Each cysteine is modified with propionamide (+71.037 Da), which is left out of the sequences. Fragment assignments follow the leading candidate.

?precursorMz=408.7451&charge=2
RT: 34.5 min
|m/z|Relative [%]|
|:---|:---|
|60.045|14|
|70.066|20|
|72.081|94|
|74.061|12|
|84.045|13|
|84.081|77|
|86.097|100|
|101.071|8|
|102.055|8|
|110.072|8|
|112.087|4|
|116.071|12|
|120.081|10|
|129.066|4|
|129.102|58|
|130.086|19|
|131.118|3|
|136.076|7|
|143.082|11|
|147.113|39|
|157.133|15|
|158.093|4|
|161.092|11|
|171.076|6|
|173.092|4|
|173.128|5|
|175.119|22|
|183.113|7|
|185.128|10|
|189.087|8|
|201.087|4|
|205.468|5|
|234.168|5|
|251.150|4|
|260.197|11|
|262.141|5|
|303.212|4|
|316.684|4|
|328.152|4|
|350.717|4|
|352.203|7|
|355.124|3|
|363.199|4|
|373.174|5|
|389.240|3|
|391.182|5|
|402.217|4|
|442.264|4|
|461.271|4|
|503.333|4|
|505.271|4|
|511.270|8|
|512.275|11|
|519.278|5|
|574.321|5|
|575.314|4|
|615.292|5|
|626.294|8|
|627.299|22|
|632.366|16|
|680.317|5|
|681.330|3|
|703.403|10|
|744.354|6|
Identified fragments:
* 147.11 = y1+
* 262.14 = y2+
* 391.18 = y3+
* 519.28 = y4+
* 632.37 = y5+
* 316.68 = y5++
* 703.40 = y6+
* 352.20 = y6++
* 185.13 = b2+
* 129.10 = y1-H2O+
* 130.09 = y1-NH3+
* 373.17 = y3-H2O+
* 157.13 = a2+
* 442.26 = ALKE internal
* 84.05 = imm(E-H2O)
* 84.08 = imm(K-NH3)
* 86.10 = imm(L/I)
* 102.06 = imm(E)
Candidate sequences: {"LALKEDK": "99%"}
PTMs: none
Molecular formula: C36H65N9O12
Mass error: +0.5 ppm
Cleavages seen: 6 of 6
Order not shown by the fragments: none

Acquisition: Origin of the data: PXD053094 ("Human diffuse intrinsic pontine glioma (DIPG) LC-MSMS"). organism=Homo sapiens. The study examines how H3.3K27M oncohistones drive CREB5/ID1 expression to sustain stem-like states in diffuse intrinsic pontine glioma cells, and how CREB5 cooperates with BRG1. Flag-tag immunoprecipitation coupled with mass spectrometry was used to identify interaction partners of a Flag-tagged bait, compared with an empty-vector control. Recorded for this sample: material: anti-Flag immunoprecipitate from whole-cell lysate; extract: Flag affinity pull-down, SDS-PAGE gel bands. Enzyme used for proteolysis: trypsin. For these measurements the instrument was Q Exactive HF and fragmentation was done by HCD.